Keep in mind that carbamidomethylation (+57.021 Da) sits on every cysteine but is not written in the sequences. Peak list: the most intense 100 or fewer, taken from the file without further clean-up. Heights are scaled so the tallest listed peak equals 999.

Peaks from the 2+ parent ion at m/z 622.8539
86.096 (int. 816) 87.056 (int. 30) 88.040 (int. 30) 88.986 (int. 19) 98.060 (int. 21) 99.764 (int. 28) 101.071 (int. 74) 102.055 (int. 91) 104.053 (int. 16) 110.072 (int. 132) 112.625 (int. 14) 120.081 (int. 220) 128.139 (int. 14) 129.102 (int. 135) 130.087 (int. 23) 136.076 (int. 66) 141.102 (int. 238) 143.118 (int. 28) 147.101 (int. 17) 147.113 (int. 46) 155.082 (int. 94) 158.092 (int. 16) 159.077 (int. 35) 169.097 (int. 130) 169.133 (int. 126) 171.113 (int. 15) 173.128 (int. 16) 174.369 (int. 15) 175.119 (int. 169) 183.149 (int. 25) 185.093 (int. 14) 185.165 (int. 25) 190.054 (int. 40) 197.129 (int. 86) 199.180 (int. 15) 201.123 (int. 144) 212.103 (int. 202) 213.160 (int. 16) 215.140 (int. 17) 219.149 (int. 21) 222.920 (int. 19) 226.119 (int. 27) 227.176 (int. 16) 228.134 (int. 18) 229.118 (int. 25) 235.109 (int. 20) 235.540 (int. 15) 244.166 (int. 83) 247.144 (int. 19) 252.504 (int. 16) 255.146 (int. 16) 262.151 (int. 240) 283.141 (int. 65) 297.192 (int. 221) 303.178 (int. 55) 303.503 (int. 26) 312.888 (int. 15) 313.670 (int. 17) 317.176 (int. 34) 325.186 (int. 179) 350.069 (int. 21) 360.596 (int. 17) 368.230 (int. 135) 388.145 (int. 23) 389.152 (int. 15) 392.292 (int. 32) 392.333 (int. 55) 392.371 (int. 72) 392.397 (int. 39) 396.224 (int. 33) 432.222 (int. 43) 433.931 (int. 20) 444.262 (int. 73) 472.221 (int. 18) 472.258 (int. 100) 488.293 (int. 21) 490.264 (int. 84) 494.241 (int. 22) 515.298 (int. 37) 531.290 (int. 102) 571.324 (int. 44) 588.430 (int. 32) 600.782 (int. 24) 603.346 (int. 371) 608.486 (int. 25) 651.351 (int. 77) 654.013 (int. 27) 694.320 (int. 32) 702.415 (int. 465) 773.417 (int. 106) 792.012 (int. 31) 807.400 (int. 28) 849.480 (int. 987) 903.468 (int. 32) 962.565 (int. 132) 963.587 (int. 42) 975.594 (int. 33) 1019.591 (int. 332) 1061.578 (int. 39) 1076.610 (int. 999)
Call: APGGLFVIVESR
Reliability: confident
Mass error: +0.6 ppm
Share of listed intensity explained: 70%
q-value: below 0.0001
Source protein: Translational activator of cytochrome c oxidase 1 (G4LV96)
Location: 131-142
Species: Schistosoma mansoni
Neutral mass: 1243.693 Da
Residues the ladder does not order: A1-P2, V9-E10
Marked peaks: y1 = 175.12; y2 = 262.15; y4 = 490.26; y5 = 603.35; y6 = 702.42; y7 = 849.48; y8 = 962.57; y9 = 1019.59; y10 = 1076.61; b2 = 169.10; b3 = 226.12; b4 = 283.14; b5 = 396.22; y1-NH3 = 158.09; a2 = 141.10; a4 = 255.15; a5 = 368.23; int(GL-CO) = 143.12; int(PG) = 155.08; int(GL) = 171.11; int(VI-CO) = 185.17; int(VE-CO) = 201.12; int(PGG) = 212.10; int(VI) = 213.16; int(FV-CO) = 219.15; int(GGL) = 228.13; int(VE) = 229.12; int(FV) = 247.14; int(PGGL) = 325.19; int(PGGLF) = 472.26; int(PGGLFV) = 571.32; Imm-L/I = 86.10; Imm-E = 102.06; Imm-F = 120.08

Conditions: The material is from Schistosoma mansoni. The sample: material: esophageal fragment; time: adult, 45 days after mouse infection. The proteins underwent trypsin digestion.